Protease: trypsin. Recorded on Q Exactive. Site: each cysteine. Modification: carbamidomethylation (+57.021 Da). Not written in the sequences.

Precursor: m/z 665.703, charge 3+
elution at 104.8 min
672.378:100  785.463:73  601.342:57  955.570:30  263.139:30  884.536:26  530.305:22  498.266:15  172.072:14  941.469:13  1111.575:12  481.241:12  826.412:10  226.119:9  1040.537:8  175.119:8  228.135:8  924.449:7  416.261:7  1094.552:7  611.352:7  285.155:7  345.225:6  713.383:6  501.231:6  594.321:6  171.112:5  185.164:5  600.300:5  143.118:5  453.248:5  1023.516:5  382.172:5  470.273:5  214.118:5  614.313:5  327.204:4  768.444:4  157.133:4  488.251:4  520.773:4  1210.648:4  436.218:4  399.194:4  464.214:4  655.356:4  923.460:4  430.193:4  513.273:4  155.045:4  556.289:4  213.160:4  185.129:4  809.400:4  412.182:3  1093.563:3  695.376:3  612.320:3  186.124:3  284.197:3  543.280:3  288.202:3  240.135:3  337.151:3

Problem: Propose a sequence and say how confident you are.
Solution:
#1 GNLNVISDAGVAVLAANAGLR, 0.99

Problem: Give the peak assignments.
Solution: 143.12 is int(VA-CO), 155.05 is b2-NH3, 157.13 is int(LA-CO), 171.11 is int(VA), 172.07 is b2, 175.12 is y1, 185.13 is int(LA), 185.16 is int(VI-CO), 186.12 is int(NV-CO), 213.16 is int(VI), 214.12 is int(NV), 228.14 is int(NL), 284.20 is int(AVL), 285.16 is b3, 288.20 is y2, 327.20 is int(LNV), 345.23 is y3, 382.17 is b4-NH3, 416.26 is y4, 470.27 is a5, 481.24 is b5-NH3, 498.27 is b5, 513.27 is y5-NH3, 530.31 is y5, 594.32 is b6-NH3, 601.34 is y6, 611.35 is b6, 655.36 is y7-NH3, 672.38 is y7, 768.44 is y8-NH3, 785.46 is y8, 884.54 is y9, 923.46 is b10-H2O, 924.45 is b10-NH3, 941.47 is b10, 955.57 is y10, 1023.52 is b11-NH3, 1040.54 is b11, 1093.56 is b12-H2O, 1094.55 is b12-NH3, 1111.58 is b12, 1210.65 is b13